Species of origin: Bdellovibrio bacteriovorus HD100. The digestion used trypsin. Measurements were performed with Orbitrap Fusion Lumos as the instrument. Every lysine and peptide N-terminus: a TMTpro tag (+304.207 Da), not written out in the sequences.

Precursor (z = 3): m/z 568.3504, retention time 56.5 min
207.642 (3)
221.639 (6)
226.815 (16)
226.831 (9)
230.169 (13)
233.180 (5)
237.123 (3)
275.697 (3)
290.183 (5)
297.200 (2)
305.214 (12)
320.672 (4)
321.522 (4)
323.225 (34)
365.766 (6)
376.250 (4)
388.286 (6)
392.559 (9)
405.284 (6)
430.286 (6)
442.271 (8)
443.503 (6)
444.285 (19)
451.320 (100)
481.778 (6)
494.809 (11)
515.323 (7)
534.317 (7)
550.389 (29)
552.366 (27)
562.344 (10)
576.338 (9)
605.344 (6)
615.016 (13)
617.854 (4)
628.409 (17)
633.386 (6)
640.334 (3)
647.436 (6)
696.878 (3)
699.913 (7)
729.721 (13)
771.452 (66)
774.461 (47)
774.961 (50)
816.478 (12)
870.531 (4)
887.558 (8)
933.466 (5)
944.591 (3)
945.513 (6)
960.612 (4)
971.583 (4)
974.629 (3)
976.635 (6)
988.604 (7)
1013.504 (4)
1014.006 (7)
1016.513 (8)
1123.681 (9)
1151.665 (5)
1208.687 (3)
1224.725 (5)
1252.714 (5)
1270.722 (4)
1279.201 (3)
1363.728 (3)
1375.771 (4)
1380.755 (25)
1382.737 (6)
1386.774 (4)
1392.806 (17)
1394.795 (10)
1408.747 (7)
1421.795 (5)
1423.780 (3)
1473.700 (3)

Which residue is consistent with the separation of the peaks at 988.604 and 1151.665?
A difference of 163.061 is observed; it matches tyrosine (Y), residue mass 163.063.

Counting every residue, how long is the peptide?
It contains 9 residues.

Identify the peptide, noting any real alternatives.
RAILETYTK (98%)

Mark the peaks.
* 305.214 = intact tag
* 323.225 = b3++
* 444.285 = b5++
* 451.320 = y1
* 494.809 = b6++
* 515.323 = b2-NH3
* 552.366 = y2
* 562.344 = precursor-H2O+++
* 576.338 = b7++
* 617.854 = b8-H2O++
* 628.409 = b3-NH3
* 816.478 = y4
* 870.531 = b5-NH3
* 887.558 = b5
* 945.513 = y5
* 960.612 = a6
* 971.583 = b6-NH3
* 988.604 = b6
* 1123.681 = a7
* 1151.665 = b7
* 1224.725 = y8-H2O
* 1252.714 = b8

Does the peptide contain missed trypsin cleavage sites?
Uncut after R1; total 1.

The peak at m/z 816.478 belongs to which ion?
That peak, m/z 816.478, is y4: the last 4 residues (TYTK), charge 1+.

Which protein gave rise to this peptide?
2-methylcitrate dehydratase (Bd2500, Q6MKA6), residues 276 to 284.

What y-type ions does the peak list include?
y1, y2, y4 and y5.